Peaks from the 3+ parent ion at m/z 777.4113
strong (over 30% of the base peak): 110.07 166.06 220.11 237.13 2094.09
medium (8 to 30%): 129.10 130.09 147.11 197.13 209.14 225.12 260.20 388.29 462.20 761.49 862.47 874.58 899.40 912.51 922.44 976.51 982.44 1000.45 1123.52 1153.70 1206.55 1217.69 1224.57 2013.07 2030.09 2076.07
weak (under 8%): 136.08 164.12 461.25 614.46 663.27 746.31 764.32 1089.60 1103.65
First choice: VHPSYNSNTLNNDIM[Oxidation]LIKLK (0.99)
Matched intensity: 61%
Taxon: Bos taurus
Neutral mass: 2329.212 Da
Peptide ends: one end was not made by the enzyme
Peak identities: y1 147.11 | y2 260.20 | y3 388.29 | y5 614.46 | y6 761.49 | y7 874.58 | y9 1103.65 | y10 1217.69 | y18 2094.09 | b2 237.13 | b8 899.40 | b9 1000.45 | y1-H2O 129.10 | y1-NH3 130.09 | y10-CH4SO 1153.70 | y18-CH4SO 2030.09 | y18-H2O 2076.07 | b9-H2O 982.44 | a2 209.14 | int. PSYN 462.20 | int. PSYNSN 663.27 | immonium H 110.07 | immonium Y 136.08

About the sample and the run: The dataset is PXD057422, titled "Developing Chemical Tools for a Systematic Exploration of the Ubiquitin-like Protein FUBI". This sample is of Homo sapiens origin. Recorded for this sample: strain: HEK293T; material: cell lysate pulldown; extract: neutravidin affinity pulldown. The peptides result from digestion with trypsin. The mass spectrometer used for acquisition was Orbitrap Exploris 480. These are deconvoluted peaks, so an ion of higher charge, the precursor included, can appear at its 1+ m/z.